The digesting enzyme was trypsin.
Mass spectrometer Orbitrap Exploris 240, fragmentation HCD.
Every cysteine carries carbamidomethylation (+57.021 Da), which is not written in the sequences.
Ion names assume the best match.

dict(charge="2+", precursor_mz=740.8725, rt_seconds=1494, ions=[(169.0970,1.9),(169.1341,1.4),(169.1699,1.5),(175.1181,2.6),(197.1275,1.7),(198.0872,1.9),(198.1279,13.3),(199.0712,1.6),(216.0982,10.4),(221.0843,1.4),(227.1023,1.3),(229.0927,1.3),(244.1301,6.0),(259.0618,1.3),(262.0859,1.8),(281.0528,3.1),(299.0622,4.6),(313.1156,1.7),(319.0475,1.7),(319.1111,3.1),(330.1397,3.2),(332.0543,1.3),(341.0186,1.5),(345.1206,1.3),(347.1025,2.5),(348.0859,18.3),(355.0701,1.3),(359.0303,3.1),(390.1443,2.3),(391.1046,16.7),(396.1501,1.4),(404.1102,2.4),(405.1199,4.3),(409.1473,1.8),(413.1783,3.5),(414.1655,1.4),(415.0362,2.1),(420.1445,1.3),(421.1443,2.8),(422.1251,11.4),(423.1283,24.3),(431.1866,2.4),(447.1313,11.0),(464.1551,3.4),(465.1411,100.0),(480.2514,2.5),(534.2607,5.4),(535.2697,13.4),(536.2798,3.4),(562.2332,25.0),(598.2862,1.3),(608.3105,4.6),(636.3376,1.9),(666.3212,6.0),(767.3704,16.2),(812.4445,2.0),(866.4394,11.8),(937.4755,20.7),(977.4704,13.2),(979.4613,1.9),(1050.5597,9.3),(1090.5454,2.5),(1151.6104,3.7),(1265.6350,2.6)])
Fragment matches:
y1	175.1181
b2-H2O	198.0872
b2-NH3	199.0712
b2	216.0982
b3-NH3	313.1156
b3	330.1397
b4-H2O	413.1783
b4-NH3	414.1655
b4	431.1866
y4	480.2514
b6-NH3	598.2862
y6	666.3212
y7	767.3704
y8	866.4394
y9	937.4755
y10	1050.5597
y11	1151.6104
y12	1265.6350
Proposed peptide: TNNTLAVTGEAFSR (0.99)
Bond coverage: 9 of 13; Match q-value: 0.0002